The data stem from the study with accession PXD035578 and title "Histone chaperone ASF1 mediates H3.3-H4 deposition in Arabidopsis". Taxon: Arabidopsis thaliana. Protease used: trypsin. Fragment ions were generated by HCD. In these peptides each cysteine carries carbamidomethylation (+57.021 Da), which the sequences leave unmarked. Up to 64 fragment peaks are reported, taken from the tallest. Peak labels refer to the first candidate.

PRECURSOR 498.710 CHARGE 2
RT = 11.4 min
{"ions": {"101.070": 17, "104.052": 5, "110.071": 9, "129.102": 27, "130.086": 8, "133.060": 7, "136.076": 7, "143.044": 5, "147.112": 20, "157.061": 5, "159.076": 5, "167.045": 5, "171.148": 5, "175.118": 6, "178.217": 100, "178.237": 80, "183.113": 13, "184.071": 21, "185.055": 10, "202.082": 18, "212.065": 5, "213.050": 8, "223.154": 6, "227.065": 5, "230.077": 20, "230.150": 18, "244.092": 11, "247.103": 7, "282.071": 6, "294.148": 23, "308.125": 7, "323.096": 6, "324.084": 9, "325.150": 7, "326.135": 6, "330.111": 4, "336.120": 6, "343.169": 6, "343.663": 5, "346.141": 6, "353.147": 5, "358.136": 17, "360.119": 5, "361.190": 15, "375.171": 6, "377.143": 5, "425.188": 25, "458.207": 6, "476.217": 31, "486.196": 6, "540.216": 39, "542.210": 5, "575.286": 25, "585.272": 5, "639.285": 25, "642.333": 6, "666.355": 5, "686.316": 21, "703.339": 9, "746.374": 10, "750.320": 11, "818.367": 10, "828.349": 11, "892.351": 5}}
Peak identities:
- y1 +K, 147.112
- y2 +M(ox), 294.148
- y3 +M, 425.188
- y4 +D, 540.216
- y5 +V, 639.285
- b2 +ND, 230.077
- b3 +Q, 358.136
- y1-H2O, 129.102
- y1-NH3, 130.086
- y2-CH4SO, 230.150
- y3-CH4SO, 361.190
- y4-CH4SO, 476.217
- y5-CH4SO, 575.286
- y6-NH3, 750.320
- y6-H2O^2+, 375.171
- y7-CH4SO, 818.367
- b2-H2O, 212.065
- b2-NH3, 213.050
- a2, 202.082
- internal VDM, 346.141
- imm(Q), 101.070
- imm(M), 104.052
Peptide: NDQVDMM(ox)K (good)
Modified residues: oxidation on M7
Chemical formula: C38H65N11O16S2
Monoisotopic mass: 995.4052 Da
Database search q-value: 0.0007
Protein: Nucleic acid-binding, OB-fold-like protein (At1g10590, Q9XIJ0)
Position in protein: 88-95
Protein's organism: Arabidopsis thaliana
Order not fixed by the main ion series: N1-D2